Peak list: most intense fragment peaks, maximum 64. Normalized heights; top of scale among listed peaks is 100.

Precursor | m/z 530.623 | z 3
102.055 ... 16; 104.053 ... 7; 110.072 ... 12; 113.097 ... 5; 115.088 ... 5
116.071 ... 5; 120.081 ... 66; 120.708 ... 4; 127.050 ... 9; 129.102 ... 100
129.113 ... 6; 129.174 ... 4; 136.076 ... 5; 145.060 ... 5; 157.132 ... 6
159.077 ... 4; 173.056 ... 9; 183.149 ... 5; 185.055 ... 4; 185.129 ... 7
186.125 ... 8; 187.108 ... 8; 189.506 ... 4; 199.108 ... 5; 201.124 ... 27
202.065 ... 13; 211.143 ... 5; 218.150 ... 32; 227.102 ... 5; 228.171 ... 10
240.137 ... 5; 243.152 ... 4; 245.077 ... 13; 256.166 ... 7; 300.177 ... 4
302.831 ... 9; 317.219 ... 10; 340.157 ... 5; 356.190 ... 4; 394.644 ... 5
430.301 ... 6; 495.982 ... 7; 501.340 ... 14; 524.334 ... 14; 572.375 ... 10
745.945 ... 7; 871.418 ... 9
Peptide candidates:
#1 GDGKIGVDEFAALVKA (highly likely, 90%)
Modified residues: none
Bonds covered: 7 of 15
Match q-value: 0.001
Residues the ladder does not order: G1-D2, G3-E9, K15-A16
Fragment annotation: 102.055 is immonium E | 120.081 is immonium F | 145.060 is a_2 | 173.056 is b_2 | 201.124 is y_2-NH3 | 218.150 is y_2 | 256.166 is int AAL | 317.219 is y_3 | 340.157 is b_4-H2O | 430.301 is y_4 | 501.340 is y_5 | 572.375 is y_6 | 871.418 is b_9

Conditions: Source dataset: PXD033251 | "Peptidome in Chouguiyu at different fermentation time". Derived from Siniperca chuatsi. Fish homogenised in 0.01 M HCl, ethanol precipitation of protein, desalting, lyophilisation, Oasis HLB and MCX cleanup; Easy-nLC 1200 C18 90 min gradient, Q Exactive HF-X positive mode, m/z 350-1500, data-dependent top-20 MS/MS. Sample details: material: fermented fish (Chouguiyu); treatment: spontaneous fermentation; time: 8 days fermentation; extract: peptide extract (0.01 M HCl, ethanol deproteinised). Protease digestion: not performed. Fragmentation method: HCD.